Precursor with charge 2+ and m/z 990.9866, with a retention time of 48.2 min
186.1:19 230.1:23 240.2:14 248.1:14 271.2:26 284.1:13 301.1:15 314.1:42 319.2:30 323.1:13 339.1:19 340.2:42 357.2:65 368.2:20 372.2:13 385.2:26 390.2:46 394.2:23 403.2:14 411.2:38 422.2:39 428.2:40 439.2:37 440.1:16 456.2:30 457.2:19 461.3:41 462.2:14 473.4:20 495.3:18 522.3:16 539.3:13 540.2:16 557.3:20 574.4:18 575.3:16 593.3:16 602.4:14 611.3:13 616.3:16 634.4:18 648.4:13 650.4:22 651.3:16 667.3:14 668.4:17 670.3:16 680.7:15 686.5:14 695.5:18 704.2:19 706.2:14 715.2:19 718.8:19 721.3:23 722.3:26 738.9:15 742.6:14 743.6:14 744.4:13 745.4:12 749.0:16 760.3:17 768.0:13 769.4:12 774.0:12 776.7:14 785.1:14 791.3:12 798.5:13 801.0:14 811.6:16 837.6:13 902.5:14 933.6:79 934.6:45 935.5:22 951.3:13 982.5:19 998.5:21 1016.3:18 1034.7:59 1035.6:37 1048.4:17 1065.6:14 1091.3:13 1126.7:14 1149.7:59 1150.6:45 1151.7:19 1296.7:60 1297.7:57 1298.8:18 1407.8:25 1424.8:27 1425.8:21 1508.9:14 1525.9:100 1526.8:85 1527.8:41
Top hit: ANNGVTQFDTPDFLAAATK (99%)
Mods: none | Chemical formula: C87H133N23O30 | Calculated monoisotopic mass: 1979.9589 Da | Mass error: -0.1 ppm | Bonds covered: 14 of 18 | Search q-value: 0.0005 | Source protein: Extracellular solute-binding protein family 1 (Ccel_1025, B8I9C7) | Organism: Ruminiclostridium cellulolyticum | Observed mass: 1979.959 Da | Peptide ends: one end was not made by the enzyme | Order taken from the database: A1-N2, N3-G4, P11-D12, T18-K19
Fragment assignments:
| m/z | ion |
|---|---|
| 186.1 | b2+ |
| 248.1 | y2+ |
| 319.2 | y3+ |
| 340.2 | b4-NH3+ |
| 357.2 | b4+ |
| 390.2 | y4+ |
| 428.2 | a5+ |
| 439.2 | b5-NH3+ |
| 456.2 | b5+ |
| 461.3 | y5+ |
| 462.2 | y5+ 13C |
| 539.3 | b6-H2O+ |
| 540.2 | b6-NH3+ |
| 557.3 | b6+ |
| 574.4 | y6+ |
| 667.3 | b7-H2O+ |
| 668.4 | b7-NH3+ |
| 721.3 | y7+ |
| 933.6 | y9+ |
| 934.6 | y9+ 13C |
| 1034.7 | y10+ |
| 1035.6 | y10+ 13C |
| 1048.4 | b10+ |
| 1149.7 | y11+ |
| 1150.6 | y11+ 13C |
| 1296.7 | y12+ |
| 1297.7 | y12+ 13C |
| 1407.8 | b13+ or y13-NH3+ |
| 1424.8 | y13+ |
| 1425.8 | y13+ 13C |
| 1525.9 | y14+ |
| 1526.8 | y14+ 13C |

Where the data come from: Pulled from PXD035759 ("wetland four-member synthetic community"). Sample conditions: organism: Ruminiclostridium cellulolyticum + Desulfovibrio vulgaris + Methanospirillum hungatei + Methanosaeta concilii; strain: H10 + Hildenborough + JF-1 + GP6; material: cells (quad-culture cell pellet); medium: modified VM medium with 10 g/L cellulose. Protein cleavage by trypsin. Spectra from LTQ Orbitrap Elite, fragmentation method HCD. Fragment m/z values are accurate only to about 0.5.